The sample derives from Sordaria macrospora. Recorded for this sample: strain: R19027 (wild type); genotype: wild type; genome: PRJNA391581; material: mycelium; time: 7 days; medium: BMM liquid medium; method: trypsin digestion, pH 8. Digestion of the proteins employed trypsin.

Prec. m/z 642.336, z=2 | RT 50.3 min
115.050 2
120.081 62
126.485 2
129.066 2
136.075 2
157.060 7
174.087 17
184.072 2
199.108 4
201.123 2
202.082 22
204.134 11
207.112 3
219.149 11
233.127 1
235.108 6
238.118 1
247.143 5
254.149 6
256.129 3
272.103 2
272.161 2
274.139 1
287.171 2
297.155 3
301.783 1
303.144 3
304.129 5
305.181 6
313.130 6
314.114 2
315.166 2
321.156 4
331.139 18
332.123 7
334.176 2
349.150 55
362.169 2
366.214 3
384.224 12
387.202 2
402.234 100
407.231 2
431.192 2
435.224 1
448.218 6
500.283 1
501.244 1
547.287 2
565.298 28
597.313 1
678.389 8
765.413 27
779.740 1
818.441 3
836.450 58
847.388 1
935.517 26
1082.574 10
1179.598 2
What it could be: {"NSFVASLYPTGK": "99%"}
Elemental formula: C59H90N14O18
Backbone bonds with an ion: 8 of 11
Protein: Oxysterol-binding protein (SMACR_04218, A0A8S8ZQZ7)
Protein's organism: Sordaria macrospora
Residues the ladder does not order: N1-S2, S6-L7, G11-K12
Peak identities:
- immonium F, 120.081
- immonium Y, 136.075
- a(2), 174.087
- b(2)-H2O, 184.072
- int(PT), 199.108
- int(SL), 201.123
- b(2), 202.082
- y(2), 204.134
- int(SF-CO), 207.112
- int(FV-CO), 219.149
- int(SF), 235.108
- int(PTG-H2O), 238.118
- int(FV), 247.143
- int(ASL-H2O), 254.149
- int(PTG), 256.129
- int(ASL), 272.161
- y(3)-H2O, 287.171
- y(3), 305.181
- a(3), 321.156
- b(3)-H2O, 331.139
- b(3)-NH3, 332.123
- int(SFV), 334.176
- b(3), 349.150
- int(YPT), 362.169
- y(4)-H2O, 384.224
- y(4), 402.234
- b(4)-NH3, 431.192
- int(ASLY), 435.224
- b(4), 448.218
- b(5)-H2O, 501.244
- y(5)-H2O, 547.287
- y(5), 565.298
- y(7), 765.413
- y(8)-H2O, 818.441
- y(8), 836.450
- y(9), 935.517